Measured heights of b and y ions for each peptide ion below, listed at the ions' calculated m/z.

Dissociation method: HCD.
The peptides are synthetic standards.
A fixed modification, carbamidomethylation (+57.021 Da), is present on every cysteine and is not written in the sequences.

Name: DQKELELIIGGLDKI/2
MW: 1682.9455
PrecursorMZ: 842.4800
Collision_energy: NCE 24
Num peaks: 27
244.093 18 b2
260.197 19 y2
372.188 14 b3
375.224 10 y3
485.266 1 b8^2
488.308 2 y4
501.230 25 b4
545.329 10 y5
602.351 57 y6
614.314 21 b5
715.435 40 y7
720.937 52 y13^2
743.357 16 b6
776.933 27 b14^2
784.967 100 y14^2
828.519 26 y8
856.441 18 b7
941.603 23 y9
969.525 28 b8
1070.646 20 y10
1082.609 25 b9
1139.631 4 b10
1183.730 21 y11
1196.652 1 b11
1309.736 5 b12
1312.772 20 y12
1440.867 2 y13

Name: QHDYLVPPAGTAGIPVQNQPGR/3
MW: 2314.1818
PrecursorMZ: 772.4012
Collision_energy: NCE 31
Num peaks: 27
175.119 1 y1
266.125 1 b2
329.193 9 y3
381.152 1 b3
427.214 2 b7^2
448.241 21 y8^2
457.252 1 y4
539.769 1 b10^2
544.215 2 b4
571.295 5 y5
590.293 1 b11^2
654.323 1 b13^2
657.299 8 b5
699.353 8 y6
731.892 1 y15^2
756.367 42 b6
780.418 17 y16^2
798.422 3 y7
895.474 100 y8
1008.559 2 y9
1021.510 1 b9
1065.580 14 y10
1136.617 4 y11
1294.686 3 y13
1307.638 4 b13
1420.722 2 b14
1462.776 1 y15

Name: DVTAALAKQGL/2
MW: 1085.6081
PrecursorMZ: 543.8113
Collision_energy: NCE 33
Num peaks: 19
132.102 23 y1
189.123 18 y2
215.103 94 b2
315.203 4 y6^2
316.150 51 b3
317.182 30 y3
350.721 2 y7^2
387.187 27 b4
445.277 79 y4
458.225 36 b5
516.314 100 y5
571.309 10 b6
629.398 72 y6
642.346 3 b7
700.435 89 y7
771.472 38 y8
872.520 35 y9
898.499 8 b9
955.521 3 b10

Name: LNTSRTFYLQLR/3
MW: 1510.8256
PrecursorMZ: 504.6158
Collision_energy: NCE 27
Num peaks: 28
208.634 1 y3^2
228.134 12 b2
265.176 2 y4^2
286.661 1 b5^2
288.203 3 y2
329.182 1 b3
337.185 1 b6^2
346.708 1 y5^2
410.719 1 b7^2
416.262 12 y3
420.242 1 y6^2
492.251 1 b8^2
529.346 13 y4
548.817 2 y8^2
572.315 1 b5
592.333 16 y9^2
612.822 1 b10^2
642.857 100 y10^2
669.364 1 b11^2
673.363 1 b6
692.409 12 y5
699.878 86 y11^2
820.431 2 b7
839.477 1 y6
940.525 1 y7
983.495 1 b8
1096.579 1 b9
1224.637 1 b10

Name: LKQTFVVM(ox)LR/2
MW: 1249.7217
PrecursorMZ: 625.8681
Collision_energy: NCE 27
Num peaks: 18
175.119 5 y1
242.186 54 b2
288.203 4 y2
317.191 1 y5^2
370.245 34 b3
435.238 8 y3
471.293 10 b4
505.279 6 y8^2
534.307 21 y4
569.326 40 y9^2
618.361 10 b5
633.375 29 y5
717.429 6 b6
780.444 29 y6
816.498 2 b7
881.491 59 y7
963.533 2 b8
1009.550 100 y8

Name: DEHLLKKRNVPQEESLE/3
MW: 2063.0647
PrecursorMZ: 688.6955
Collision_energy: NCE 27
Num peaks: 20
148.060 78 y1
245.077 4 b2
261.145 32 y2
348.177 4 y3
382.136 11 b3
477.219 3 y4
495.220 9 b4
567.823 2 b9^2
608.304 7 b5
617.357 21 b10^2
729.912 14 b12^2
785.433 4 y13^2
794.434 17 b13^2
831.373 6 y7
841.975 3 y14^2
858.955 37 b14^2
902.471 100 b15^2
910.505 3 y15^2
959.013 61 b16^2
1233.706 3 b10

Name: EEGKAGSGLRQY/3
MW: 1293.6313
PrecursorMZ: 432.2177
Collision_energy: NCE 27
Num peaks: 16
182.081 42 y1
259.092 9 b2
290.166 4 y4^2
318.677 5 y5^2
362.193 7 y6^2
466.241 100 y3
490.270 11 y9^2
493.257 6 b10^2
518.780 93 y10^2
557.286 4 b11^2
579.325 30 y4
583.302 9 y11^2
636.346 67 y5
723.378 25 y6
780.400 22 y7
851.437 33 y8

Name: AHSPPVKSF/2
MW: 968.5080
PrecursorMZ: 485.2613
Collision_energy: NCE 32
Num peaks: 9
166.086 17 y1
209.103 100 b2
253.118 17 y2
296.135 43 b3
381.213 35 y3
577.334 12 y5
589.309 8 b6
674.387 69 y6
761.419 20 y7

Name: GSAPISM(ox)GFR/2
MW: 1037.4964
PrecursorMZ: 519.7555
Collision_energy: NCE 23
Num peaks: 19
145.061 1 b2
175.119 1 y1
216.098 1 b3
313.151 1 b4
322.187 1 y2
363.684 1 y6^2
379.209 2 y3
412.210 100 y7^2
426.235 2 b5
447.729 21 y8^2
491.245 1 y9^2
513.267 1 b6
526.244 2 y4
613.276 10 y5
660.302 1 b7
726.360 4 y6
823.413 26 y7
864.392 1 b9
894.450 1 y8

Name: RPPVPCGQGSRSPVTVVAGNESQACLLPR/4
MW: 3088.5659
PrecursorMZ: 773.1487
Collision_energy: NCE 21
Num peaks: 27
175.119 7 y1
272.172 100 y2
385.256 36 y3
472.753 8 y8^2
498.340 9 y4
592.318 18 b17^3
615.997 6 b18^3
622.806 8 y11^2
658.370 30 y5
707.859 6 y13^2
716.032 29 b21^3
729.408 25 y6
738.380 17 b14^2
764.387 20 b7
788.904 11 b15^2
811.408 9 b24^3
838.438 45 b16^2
857.451 16 y16^2
857.466 16 y7
887.973 32 b17^2
902.446 8 b26^3
923.491 18 b18^2
944.498 26 y8
949.467 9 b9
1073.541 18 y9
1073.545 18 b21^2
1244.605 10 y11